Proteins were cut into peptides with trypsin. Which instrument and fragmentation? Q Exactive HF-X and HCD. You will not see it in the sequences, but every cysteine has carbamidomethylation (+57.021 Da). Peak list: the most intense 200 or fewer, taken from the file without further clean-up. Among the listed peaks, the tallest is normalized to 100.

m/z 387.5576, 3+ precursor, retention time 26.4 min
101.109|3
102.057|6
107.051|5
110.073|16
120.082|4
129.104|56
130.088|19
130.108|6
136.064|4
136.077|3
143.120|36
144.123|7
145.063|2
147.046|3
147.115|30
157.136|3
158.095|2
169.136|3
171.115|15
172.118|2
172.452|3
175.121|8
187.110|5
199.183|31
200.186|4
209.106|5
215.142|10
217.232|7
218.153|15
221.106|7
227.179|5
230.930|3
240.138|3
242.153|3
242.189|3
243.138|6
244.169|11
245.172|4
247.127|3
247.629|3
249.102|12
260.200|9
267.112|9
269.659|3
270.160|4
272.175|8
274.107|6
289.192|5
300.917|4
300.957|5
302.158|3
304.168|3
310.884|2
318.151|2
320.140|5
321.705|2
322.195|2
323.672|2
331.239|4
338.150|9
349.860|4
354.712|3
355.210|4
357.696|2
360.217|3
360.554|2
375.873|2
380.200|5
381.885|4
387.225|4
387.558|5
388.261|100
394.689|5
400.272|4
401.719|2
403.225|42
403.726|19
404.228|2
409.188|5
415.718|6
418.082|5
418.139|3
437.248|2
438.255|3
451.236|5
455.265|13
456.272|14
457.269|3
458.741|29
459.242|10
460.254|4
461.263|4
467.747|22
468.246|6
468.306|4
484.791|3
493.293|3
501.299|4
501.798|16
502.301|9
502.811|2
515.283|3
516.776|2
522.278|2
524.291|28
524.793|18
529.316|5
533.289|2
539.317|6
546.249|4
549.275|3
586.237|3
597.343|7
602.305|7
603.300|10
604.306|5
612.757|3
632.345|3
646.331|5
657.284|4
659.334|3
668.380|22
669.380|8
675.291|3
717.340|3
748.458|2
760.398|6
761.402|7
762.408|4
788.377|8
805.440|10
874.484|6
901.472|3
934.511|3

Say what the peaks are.
147.12 → y1 +K
260.20 → y2 +L
331.24 → y3 +A
597.34 → y5 +EH
668.38 → y6 +A
805.44 → y7 +H
403.23 → y7++
467.75 → y8++ +E
524.29 → y9++ +I
349.86 → y9+++
227.18 → b2 +II
415.72 → b7++
901.47 → b8 +A
451.24 → b8++
129.10 → y1-H2O
130.09 → y1-NH3
242.19 → y2-H2O
458.74 → y8-H2O++
515.28 → y9-H2O++
199.18 → a2
381.89 → precursor-NH3+++
387.56 → precursor+++
320.14 → int(EHA-H2O)
338.15 → int(EHA)
380.20 → int(IEH)
409.19 → int(AEHA)
101.11 → imm K
102.06 → imm E
110.07 → imm H
130.11 → y1-H2O 13C
200.19 → a2 13C
403.73 → y7++ 13C
404.23 → y7++ 13C2
459.24 → y8-H2O++ 13C
468.25 → y8++ 13C
524.79 → y9++ 13C
669.38 → y6 13C

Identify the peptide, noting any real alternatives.
IIEHAEHALK
Chance of being right: 0.99